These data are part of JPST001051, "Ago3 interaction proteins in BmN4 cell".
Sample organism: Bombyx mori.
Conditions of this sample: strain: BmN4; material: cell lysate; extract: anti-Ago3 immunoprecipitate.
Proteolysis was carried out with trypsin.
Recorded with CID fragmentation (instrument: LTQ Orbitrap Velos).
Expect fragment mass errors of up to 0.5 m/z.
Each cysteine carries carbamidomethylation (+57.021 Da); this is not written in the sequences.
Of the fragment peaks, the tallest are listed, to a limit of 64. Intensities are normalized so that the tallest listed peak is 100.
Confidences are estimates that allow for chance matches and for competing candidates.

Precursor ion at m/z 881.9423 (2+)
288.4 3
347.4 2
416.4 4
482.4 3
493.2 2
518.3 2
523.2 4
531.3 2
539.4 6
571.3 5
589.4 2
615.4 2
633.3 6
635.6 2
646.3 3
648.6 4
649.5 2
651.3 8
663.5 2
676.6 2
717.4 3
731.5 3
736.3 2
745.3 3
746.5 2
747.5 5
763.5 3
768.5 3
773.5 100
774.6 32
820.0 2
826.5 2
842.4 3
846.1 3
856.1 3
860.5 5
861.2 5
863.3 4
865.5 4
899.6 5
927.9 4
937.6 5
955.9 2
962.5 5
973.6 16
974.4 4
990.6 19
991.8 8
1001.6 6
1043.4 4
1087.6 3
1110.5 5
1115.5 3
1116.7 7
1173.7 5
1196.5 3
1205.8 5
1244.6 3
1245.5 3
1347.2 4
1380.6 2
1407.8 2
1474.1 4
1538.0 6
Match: IIEYENDIPCVELR, probability 0.99
Modified residues: only the fixed ones | Mass error: +5.3 ppm | Share of listed intensity explained: 55% | Bond coverage: 6 of 13 | Protein: RING finger protein 17 (A0A8R2AQT8) | Position in protein: 1661-1674 | Species: Bombyx mori | Neutral mass: 1761.870 Da | Order not shown by the fragments: I1-E3, E5-N6, D7-I8, C10-E12, L13-R14
Explained peaks:
y2	288.4
y5	676.6
b6-NH3	745.3
y6	773.5
y6 13C	774.6
b7-NH3	860.5
a8	962.5
b8-NH3	973.6
b8-NH3 13C	974.4
b8	990.6
b8 13C	991.8
y8	1001.6
b9	1087.6
y10	1244.6
y10 13C	1245.5
y11	1407.8